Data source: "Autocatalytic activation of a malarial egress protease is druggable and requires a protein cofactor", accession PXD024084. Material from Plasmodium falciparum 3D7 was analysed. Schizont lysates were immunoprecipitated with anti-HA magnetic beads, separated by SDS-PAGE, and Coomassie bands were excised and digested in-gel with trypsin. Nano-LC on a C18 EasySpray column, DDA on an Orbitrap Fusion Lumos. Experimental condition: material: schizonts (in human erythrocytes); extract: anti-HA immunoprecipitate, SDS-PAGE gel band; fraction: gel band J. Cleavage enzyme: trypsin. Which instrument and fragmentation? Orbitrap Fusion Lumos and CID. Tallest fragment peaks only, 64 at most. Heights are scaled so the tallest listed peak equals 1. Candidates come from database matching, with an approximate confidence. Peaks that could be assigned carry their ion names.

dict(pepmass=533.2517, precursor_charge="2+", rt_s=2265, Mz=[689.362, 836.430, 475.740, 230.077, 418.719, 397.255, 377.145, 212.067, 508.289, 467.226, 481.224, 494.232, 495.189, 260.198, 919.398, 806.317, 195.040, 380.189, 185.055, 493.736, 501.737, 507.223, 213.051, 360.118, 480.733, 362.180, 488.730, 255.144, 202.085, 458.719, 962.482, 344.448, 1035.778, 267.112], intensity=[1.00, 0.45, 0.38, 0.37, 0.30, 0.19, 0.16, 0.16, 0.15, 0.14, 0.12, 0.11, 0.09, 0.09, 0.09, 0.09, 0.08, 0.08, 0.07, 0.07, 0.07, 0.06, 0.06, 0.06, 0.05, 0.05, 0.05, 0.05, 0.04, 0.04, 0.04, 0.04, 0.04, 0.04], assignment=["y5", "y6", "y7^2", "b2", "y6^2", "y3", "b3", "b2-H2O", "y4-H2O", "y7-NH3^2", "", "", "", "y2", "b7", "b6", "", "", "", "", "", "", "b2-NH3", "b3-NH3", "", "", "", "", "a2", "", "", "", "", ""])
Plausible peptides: {"DNFYEHLK": "near certain, 99%"}
Mods: none; Molecular formula: C49H68N12O15; Monoisotopic mass: 1064.4927 Da; Mass error: -3.6 ppm; Backbone bonds with an ion: 6 of 7; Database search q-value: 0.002; From protein: Merozoite surface protein MSA180 (PF3D7_1014100, Q8IJQ4); Residues: 732-739; Peptide ends: one end was not made by the enzyme; Order not fixed by the main ion series: Y4-E5